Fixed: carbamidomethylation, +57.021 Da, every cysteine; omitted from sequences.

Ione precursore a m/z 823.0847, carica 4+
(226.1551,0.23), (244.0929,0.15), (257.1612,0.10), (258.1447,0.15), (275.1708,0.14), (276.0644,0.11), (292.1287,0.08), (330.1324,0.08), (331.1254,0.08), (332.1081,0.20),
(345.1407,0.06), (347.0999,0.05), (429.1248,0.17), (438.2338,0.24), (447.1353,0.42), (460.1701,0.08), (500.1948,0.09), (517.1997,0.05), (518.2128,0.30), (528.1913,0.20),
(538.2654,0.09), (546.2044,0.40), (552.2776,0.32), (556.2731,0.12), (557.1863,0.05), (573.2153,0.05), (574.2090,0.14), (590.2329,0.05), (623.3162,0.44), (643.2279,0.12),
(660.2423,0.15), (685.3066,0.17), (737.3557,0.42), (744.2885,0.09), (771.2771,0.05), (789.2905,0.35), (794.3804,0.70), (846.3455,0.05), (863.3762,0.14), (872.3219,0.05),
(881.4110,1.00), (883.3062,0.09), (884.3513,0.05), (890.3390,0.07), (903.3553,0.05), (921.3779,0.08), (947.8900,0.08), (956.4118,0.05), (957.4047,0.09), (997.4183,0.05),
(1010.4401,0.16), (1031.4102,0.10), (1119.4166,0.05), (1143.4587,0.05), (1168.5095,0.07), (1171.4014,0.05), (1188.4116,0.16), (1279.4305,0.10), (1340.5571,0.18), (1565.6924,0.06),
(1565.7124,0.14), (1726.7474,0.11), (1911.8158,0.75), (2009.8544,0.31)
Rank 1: SEDDVNETNDCVADCPKGDGTESGNANYQK
Confidence: almost certain, 99%
Formula: C128H197N39O59S2
Theoretical neutral mass: 3288.3055 Da
Precursor mass error: +1.3 ppm
From protein: Uncharacterized protein (SMACR_04854, A0A8S9A155)
Observed mass: 3288.310 Da
Termini: one end was not made by the enzyme
Stretches of unproven order: S1-D3, A13-D14, P16-K17, G18-D19, G20-T21, Q29-K30
Marked peaks: 226.1551 int PK | 244.0929 int NE | 257.1612 y2-H2O+ | 258.1447 y2-NH3+ | 275.1708 y2+ | 276.0644 int DC | 292.1287 int YQ | 331.1254 int TND | 332.1081 b3+ | 345.1407 int NET | 347.0999 int ADC | 429.1248 b4-H2O+ | 438.2338 y3+ | 447.1353 b4+ | 460.1701 int ETND | 528.1913 b5-H2O+ | 546.2044 b5+ | 552.2776 y4+ | 556.2731 int PKGDGT | 623.3162 y5+ | 643.2279 b6-NH3+ | 660.2423 b6+ | 737.3557 y6+ | 771.2771 b7-H2O+ | 789.2905 b7+ | 794.3804 y7+ | 863.3762 y16++ | 872.3219 b8-H2O+ | 881.4110 y8+ | 890.3390 b8+ | 947.8900 y18-NH3++ | 956.4118 y18++ | 997.4183 y19-NH3++ | 1010.4401 y9+ | 1119.4166 b10+ | 1143.4587 y21++ | 1168.5095 y11+ | 1279.4305 b11+ | 1340.5571 y13+ | 1565.7124 y15+ | 1911.8158 y18+

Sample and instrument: The sample material stems from Sordaria macrospora. The sample: strain: R19027 (wild type); genotype: wild type; genome: PRJNA391581; material: mycelium; time: 7 days; medium: BMM liquid medium; method: trypsin digestion, pH 8. The proteins had been digested by trypsin.